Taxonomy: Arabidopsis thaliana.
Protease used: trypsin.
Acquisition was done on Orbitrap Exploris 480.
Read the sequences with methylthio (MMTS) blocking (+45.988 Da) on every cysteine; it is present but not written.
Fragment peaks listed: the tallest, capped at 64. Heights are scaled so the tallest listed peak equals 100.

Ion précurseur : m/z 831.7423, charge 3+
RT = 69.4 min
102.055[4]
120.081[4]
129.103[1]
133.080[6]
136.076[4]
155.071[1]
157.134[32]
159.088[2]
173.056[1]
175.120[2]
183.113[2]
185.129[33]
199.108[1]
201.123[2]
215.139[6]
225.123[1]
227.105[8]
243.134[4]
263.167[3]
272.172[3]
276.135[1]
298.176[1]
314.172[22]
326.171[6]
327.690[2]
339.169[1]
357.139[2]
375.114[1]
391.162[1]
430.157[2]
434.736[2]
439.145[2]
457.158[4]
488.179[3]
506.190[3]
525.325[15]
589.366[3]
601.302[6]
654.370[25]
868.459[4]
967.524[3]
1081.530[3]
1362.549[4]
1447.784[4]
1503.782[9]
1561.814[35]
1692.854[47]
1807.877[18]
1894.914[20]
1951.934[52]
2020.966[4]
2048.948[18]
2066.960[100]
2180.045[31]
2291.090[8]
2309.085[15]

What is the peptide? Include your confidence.
1. ALELN(+0.98)GSDMGGGFYLVVDEPRPR | 90%

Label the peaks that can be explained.
E immonium (102.055); F immonium (120.081); Y immonium (136.076); a2 (157.134); internal N(+0.98)G (173.056); y1 (175.120); b2 (185.129); internal EP-CO (199.108); internal LE-CO (215.139); internal LE-H2O (225.123); internal EP (227.105); internal LE (243.134); y4²⁺ (263.167); y2 (272.172); b3 (314.172); y5²⁺ (327.690); internal N(+0.98)GSD (375.114); y7²⁺ (434.736); y4 (525.325); y5 (654.370); y7 (868.459); y8 (967.524); y20-H2O²⁺ (1081.530); y14 (1561.814); y15 (1692.854); y16 (1807.877); y17 (1894.914); y18 (1951.934); y19 (2066.960); y20 (2180.045); y21-H2O (2291.090); y21 (2309.085)

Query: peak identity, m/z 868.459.
For m/z 868.459, the assignment is y7: the last 7 residues (VDEPRPR), charge 1+.

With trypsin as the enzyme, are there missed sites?
The peptide contains none.

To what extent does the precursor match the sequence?
The mass error is +1.8 ppm, as the calculated m/z is 831.7408.

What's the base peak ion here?
Peak at m/z 2066.960, assigned y19: the last 19 residues (NGSDMGGGFYLVVDEPRPR), charge 1+.